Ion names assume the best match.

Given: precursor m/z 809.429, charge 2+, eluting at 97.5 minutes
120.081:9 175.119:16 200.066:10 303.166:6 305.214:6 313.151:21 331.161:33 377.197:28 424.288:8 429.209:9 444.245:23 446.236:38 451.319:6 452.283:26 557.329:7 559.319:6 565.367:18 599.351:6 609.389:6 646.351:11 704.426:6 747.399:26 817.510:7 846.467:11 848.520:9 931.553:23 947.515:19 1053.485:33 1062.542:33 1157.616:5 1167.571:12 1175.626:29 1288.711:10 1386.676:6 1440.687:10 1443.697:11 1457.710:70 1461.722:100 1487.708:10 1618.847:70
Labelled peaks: 175.12 [y1]; 377.20 [y3]; 1053.49 [y9]; 452.28 [b1]; 565.37 [b2]; 848.52 [b5]; 424.29 [a1]; 120.08 [immonium F]; 305.21 [whole tag]
Likeliest peptide: [+304.2071]-FLPSVFMDAMR
Match confidence: almost certain
Modifications: a TMTpro tag on the N-terminus | Monoisotopic mass: 1616.8379 Da | Bond coverage: 5 of 10 | Measured neutral mass: 1616.843 Da | Residues whose order the peaks leave open: P3-V5, F6-D8, A9-M10

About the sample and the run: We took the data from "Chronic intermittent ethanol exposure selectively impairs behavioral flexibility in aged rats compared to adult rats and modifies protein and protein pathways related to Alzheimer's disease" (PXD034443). The sample derives from Rattus norvegicus. Sample details: material: hippocampus; time: aged (70 weeks old at start); tmt mix: ethanol gavage and water gavage rats; fraction: 23. Cleavage enzyme: trypsin. These spectra were measured on Q Exactive HF.